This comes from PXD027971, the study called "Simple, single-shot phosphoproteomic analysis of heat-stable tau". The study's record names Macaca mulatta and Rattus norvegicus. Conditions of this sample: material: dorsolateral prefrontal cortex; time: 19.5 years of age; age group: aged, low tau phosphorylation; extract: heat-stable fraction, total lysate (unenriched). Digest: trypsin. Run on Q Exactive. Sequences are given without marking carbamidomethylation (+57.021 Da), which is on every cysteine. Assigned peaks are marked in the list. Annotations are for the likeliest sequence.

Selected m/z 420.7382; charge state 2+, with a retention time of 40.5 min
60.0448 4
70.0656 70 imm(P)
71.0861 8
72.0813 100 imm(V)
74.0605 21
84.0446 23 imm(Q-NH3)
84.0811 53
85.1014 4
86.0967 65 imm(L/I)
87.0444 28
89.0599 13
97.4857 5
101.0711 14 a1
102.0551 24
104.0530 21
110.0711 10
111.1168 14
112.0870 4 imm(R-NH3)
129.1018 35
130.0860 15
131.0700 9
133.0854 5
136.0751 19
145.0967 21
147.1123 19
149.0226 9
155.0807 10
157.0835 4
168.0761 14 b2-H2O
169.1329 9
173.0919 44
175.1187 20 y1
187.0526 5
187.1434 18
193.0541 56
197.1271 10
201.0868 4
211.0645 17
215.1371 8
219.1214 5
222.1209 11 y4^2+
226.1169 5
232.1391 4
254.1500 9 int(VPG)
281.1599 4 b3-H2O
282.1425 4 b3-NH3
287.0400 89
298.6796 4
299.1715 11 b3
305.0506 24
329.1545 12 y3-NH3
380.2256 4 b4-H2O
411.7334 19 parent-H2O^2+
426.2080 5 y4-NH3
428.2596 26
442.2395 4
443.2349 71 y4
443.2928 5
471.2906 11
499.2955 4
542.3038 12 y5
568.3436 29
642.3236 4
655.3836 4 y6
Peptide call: QGIVPGNR (98%)
Mods: none
Mass error: +0.6 ppm
Explained intensity: 39%
Cleavages seen: 4 of 7
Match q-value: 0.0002
Observed mass: 839.462 Da
Residues the ladder does not order: Q1-G2, P5-N7